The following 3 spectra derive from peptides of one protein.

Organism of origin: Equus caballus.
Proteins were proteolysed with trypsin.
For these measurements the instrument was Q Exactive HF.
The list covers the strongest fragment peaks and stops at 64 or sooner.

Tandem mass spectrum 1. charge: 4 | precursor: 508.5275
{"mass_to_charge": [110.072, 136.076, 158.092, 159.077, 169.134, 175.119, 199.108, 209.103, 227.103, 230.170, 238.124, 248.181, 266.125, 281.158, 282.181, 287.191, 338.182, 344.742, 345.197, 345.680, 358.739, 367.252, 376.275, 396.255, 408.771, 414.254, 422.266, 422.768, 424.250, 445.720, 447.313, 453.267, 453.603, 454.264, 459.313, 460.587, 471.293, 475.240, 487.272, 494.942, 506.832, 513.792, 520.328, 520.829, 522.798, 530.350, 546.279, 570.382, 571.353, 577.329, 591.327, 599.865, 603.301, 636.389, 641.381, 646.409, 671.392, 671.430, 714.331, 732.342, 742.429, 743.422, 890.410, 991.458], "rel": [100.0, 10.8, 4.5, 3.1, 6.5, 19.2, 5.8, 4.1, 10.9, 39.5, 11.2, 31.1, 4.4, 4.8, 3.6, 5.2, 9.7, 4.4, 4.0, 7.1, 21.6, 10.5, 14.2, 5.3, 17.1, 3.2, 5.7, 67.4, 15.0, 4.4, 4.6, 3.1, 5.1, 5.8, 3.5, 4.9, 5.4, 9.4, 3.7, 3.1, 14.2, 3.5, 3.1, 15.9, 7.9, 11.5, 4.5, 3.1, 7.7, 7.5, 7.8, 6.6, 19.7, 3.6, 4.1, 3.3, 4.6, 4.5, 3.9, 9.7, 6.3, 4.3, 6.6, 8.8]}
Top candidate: [TMT6plex]-EK[TMT6plex]QPVTGTEGAHYR
Confidence in the match: 0.99
Annotated peaks: y1 = 175.119; y2 = 338.182; y3 = 475.240; y3²⁺ = 238.124; y4 = 546.279; y5 = 603.301; y6 = 732.342; y8 = 890.410; y9 = 991.458; b2²⁺ = 358.739; b3²⁺ = 422.768; b4²⁺ = 471.293; b5²⁺ = 520.829; b6²⁺ = 571.353; b7²⁺ = 599.865; b10²⁺ = 743.422; y1-NH3 = 158.092; y6-H2O = 714.331; b3-NH3²⁺ = 414.254; b8-H2O²⁺ = 641.381; internal TG = 159.077; internal AH = 209.103; internal GAH = 266.125; H immonium = 110.072; Y immonium = 136.076; whole tag = 230.170

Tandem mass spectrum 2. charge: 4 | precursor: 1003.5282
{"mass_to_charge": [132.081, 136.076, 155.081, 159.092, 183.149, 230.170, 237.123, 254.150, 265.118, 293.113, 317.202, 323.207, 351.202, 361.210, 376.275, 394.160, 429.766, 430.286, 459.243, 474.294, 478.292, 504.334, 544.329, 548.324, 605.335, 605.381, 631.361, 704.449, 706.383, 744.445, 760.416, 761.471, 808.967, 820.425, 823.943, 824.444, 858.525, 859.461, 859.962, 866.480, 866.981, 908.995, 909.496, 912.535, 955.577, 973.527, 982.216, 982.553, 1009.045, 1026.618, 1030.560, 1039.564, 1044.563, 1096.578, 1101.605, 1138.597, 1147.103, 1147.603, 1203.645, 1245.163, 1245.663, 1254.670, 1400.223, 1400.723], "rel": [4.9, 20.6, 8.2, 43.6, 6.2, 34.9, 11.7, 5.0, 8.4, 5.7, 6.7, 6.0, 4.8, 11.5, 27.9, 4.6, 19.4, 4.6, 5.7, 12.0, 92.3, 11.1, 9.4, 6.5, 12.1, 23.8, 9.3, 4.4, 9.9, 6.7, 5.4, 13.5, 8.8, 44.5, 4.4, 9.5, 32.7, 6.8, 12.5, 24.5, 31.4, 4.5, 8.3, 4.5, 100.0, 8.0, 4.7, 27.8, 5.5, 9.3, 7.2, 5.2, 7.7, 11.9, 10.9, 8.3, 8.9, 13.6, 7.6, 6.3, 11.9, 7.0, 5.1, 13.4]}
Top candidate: [TMT6plex]-MIMTNPIATGK[TMT6plex]DPTFDTITYEWAPPGVTQK[TMT6plex]
Confidence in the match: 0.99
Annotated peaks: y1 = 376.275; y2 = 504.334; y3 = 605.381; y4 = 704.449; y5 = 761.471; y6 = 858.525; y6²⁺ = 429.766; y7 = 955.577; y7²⁺ = 478.292; y8 = 1026.618; y13²⁺ = 859.962; b1 = 361.210; b2 = 474.294; b3 = 605.335; b4 = 706.383; b5 = 820.425; b7 = 1030.560; b8 = 1101.605; b11²⁺ = 808.967; b12²⁺ = 866.480; b16²⁺ = 1096.578; b17²⁺ = 1147.103; b18²⁺ = 1203.645; b21²⁺ = 1400.223; y5-NH3 = 744.445; b17-NH3²⁺ = 1138.597; b19-H2O²⁺ = 1245.163; b19-NH3²⁺ = 1245.663; internal PG = 155.081; internal TY-CO = 237.123; internal PGV = 254.150; internal TY = 265.118; internal YE = 293.113; internal PPGV = 351.202; internal TYE = 394.160; internal TGK[TMT6plex]D = 631.361; Y immonium = 136.076; W immonium = 159.092; whole tag = 230.170; b12²⁺ isotope = 866.981; b17²⁺ isotope = 1147.603; b21²⁺ isotope = 1400.723

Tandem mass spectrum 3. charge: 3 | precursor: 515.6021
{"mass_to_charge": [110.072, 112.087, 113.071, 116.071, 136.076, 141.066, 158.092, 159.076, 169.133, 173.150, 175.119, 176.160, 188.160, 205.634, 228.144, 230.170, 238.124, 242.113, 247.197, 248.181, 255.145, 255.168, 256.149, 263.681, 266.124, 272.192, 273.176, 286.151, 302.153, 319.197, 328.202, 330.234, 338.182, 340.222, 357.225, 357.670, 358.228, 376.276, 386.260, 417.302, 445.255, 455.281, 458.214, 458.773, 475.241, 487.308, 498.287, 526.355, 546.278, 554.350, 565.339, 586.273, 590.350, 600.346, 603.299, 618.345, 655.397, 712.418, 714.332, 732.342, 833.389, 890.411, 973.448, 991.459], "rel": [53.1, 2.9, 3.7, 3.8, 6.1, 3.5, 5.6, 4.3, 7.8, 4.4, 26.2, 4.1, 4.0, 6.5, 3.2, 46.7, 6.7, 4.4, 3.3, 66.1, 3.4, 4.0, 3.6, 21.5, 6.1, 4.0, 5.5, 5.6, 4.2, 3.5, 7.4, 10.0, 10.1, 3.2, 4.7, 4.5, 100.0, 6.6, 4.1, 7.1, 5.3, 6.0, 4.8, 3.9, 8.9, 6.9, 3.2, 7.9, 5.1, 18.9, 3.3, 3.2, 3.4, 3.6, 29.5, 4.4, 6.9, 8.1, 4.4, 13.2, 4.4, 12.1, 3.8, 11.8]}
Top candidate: [TMT6plex]-QPVTGTEGAHYR
Confidence in the match: 0.99
Annotated peaks: y1 = 175.119; y2 = 338.182; y3 = 475.241; y3²⁺ = 238.124; y4 = 546.278; y5 = 603.299; y5²⁺ = 302.153; y6 = 732.342; y7 = 833.389; y8 = 890.411; y9 = 991.459; b1 = 358.228; b2 = 455.281; b3 = 554.350; b4 = 655.397; b5 = 712.418; y1-NH3 = 158.092; y3-NH3 = 458.214; y5-NH3 = 586.273; y6-H2O = 714.332; y6-H2O²⁺ = 357.670; y9-H2O = 973.448; a1 = 330.234; a3 = 526.355; internal TG-H2O = 141.066; internal TG = 159.076; internal GAH = 266.124; H immonium = 110.072; R-NH3 immonium = 112.087; Y immonium = 136.076; whole tag = 230.170

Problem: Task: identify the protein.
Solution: LIM and cysteine-rich domains protein 1 (LMCD1, A0A9L0SPP5).

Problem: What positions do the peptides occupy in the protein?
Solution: MIMTNPIATGKDPTFDTITYEWAPPGVTQK (122-151), EKQPVTGTEGAHYR (163-176), QPVTGTEGAHYR (165-176).

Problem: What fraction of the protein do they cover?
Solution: Residues covered: 44; residues in the protein: 386; coverage: 11%.